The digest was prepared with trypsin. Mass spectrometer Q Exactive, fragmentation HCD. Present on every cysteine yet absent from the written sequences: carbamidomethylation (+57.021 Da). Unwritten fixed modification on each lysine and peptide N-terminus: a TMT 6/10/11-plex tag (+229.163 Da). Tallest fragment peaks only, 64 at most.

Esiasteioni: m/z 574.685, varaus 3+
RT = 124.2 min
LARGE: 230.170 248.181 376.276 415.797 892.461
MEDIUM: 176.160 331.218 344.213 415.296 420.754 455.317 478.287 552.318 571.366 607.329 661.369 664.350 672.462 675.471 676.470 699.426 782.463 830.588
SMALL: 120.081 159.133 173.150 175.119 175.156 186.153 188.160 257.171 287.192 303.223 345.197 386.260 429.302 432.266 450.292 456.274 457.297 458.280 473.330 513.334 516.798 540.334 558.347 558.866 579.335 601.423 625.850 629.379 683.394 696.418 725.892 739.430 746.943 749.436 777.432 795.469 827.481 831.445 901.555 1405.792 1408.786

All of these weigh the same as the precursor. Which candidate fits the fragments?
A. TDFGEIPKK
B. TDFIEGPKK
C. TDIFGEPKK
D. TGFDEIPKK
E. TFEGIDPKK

Answer: E
Looking at matched b and y ions, we get 6 for A, 6 for B, 6 for C, 6 for D and 10 for E.

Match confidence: 99%
Explained peaks: 120.081 -> immonium F, 230.170 -> whole tag, 303.223 -> a_1, 331.218 -> b_1, 376.276 -> y_1, 415.797 -> y_3^2, 450.292 -> a_2, 455.317 -> int. PK, 478.287 -> b_2, 579.335 -> a_3, 607.329 -> b_3, 664.350 -> b_4, 696.418 -> y_8^2, 749.436 -> a_5, 777.432 -> b_5, 830.588 -> y_3, 892.461 -> b_6
Probable second peptide in the scan: NLTASDM[+15.9949]TTELEAFAHRPEHK [z=5] - 457.297 -> b_2, 513.334 -> y_2, 558.347 -> b_3, 629.379 -> b_4, 739.430 -> y_4, 831.445 -> b_6